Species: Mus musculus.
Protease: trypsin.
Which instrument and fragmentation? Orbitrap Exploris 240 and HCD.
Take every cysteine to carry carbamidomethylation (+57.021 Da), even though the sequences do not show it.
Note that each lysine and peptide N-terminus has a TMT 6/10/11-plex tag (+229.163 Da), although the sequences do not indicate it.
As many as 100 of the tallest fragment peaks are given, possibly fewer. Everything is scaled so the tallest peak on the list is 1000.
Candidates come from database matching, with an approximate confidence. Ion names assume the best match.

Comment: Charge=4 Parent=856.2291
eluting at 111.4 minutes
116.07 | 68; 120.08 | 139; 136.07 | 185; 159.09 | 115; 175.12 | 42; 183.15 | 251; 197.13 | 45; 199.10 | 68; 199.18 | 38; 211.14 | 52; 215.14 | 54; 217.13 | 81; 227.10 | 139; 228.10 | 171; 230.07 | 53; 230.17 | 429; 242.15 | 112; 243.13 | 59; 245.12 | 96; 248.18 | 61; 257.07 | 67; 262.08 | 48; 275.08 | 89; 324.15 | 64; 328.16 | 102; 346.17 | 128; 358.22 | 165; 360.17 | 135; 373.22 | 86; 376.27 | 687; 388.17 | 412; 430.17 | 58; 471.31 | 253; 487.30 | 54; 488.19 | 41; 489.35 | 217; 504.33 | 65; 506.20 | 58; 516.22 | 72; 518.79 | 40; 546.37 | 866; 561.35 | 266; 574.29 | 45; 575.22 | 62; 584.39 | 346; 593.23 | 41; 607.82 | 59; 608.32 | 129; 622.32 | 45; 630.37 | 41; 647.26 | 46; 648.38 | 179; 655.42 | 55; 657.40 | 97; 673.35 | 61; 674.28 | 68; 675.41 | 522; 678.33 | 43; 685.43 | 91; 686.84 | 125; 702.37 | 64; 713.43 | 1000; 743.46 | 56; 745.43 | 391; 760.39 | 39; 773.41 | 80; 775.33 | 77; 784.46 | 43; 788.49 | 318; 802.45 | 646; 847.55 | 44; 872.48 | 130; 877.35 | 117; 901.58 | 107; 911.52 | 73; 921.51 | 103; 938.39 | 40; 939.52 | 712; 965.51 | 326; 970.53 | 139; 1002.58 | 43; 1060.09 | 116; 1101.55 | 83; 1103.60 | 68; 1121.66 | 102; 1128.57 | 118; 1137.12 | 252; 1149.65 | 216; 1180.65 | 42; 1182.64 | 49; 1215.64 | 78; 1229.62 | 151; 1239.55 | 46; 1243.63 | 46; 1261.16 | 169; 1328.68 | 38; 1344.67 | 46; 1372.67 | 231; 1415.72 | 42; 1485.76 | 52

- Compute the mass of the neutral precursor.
  In daltons, 3420.887, from (m/z − 1.00728) × 4.

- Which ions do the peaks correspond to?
  376.27 is y1 +K; 489.35 is y2 +L; 546.37 is y3 +G; 675.41 is y4 +E; 788.49 is y5 +I; 901.58 is y6 +I; 1137.12 is y16(2+); 358.22 is b1 +Q; 471.31 is b2 +L; 584.39 is b3 +L; 713.43 is b4 +E; 939.52 is b6 +PE; 1149.65 is b8 +PI; 1002.58 is b14(2+); 1060.09 is b15(2+) +D; 1103.60 is b16(2+) +S; 1261.16 is b18(2+) +WE; 657.40 is y4-H2O; 921.51 is b6-H2O; 685.43 is a4; 911.52 is a6; 1121.66 is a8; 183.15 is int. PI-CO; 199.10 is int. EP-CO; 211.14 is int. PI; 215.14 is int. LE-CO; 227.10 is int. EP; 243.13 is int. LE; 324.15 is int. PEP; 487.30 is int. KE; 655.42 is int. PLSK; 784.46 is int. PLSKE; 159.09 is W immonium; 230.17 is cleaved tag

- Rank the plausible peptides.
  {"QLLEPEPIPLSKEADSWEIIEGLK": 0.99}

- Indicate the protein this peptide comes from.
  Oxysterol-binding protein-related protein 6 (Osbpl6, Q8BXR9), residues 54 to 77.

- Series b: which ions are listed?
  b1, b2, b3, b4, b6, b8, b14, b15, b16 and b18.

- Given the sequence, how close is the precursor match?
  Referenced to the computed m/z of 856.2414, the error is -14.4 ppm.